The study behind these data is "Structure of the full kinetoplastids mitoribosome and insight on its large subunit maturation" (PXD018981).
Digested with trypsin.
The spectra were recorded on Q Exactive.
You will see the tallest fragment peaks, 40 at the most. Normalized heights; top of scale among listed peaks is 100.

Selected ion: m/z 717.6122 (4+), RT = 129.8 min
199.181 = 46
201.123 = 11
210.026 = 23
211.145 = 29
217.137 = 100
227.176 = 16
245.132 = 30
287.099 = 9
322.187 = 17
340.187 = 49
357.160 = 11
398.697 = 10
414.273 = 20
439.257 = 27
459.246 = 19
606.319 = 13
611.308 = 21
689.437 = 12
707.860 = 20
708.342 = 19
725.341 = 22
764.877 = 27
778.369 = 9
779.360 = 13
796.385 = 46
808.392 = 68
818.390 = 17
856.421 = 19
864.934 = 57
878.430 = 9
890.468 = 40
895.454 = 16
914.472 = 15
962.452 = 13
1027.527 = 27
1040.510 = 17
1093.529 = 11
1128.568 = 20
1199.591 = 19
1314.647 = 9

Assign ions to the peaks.
y2+ 322.187; y3+ 459.246; y4+ 606.319; y7+ 890.468; y8+ 1027.527; y9+ 1128.568; y10+ 1199.591; y12++ 707.860; y13++ 764.877; y14++ 808.392; y15++ 864.934; y16++ 914.472; b2+ 245.132; b10+ 1040.510; y15-NH3++ 856.421; a2+ 217.137; internal LS 201.123; internal PL 211.145; internal GDN 287.099; internal PLE 340.187; internal PLEV 439.257; internal PLEVGD 611.308

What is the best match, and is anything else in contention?
IMPLEVGDNAVLSNSQATHGNLFHFR
How sure: 0.99
Other possibilities: none in contention

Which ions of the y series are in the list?
y2, y3, y4, y7, y8, y9, y10, y12, y13, y14, y15 and y16.

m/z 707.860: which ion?
m/z 707.860 is y12++: the last 12 residues (SQATHGNLFHFR), charge 2+.

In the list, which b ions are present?
b2 and b10.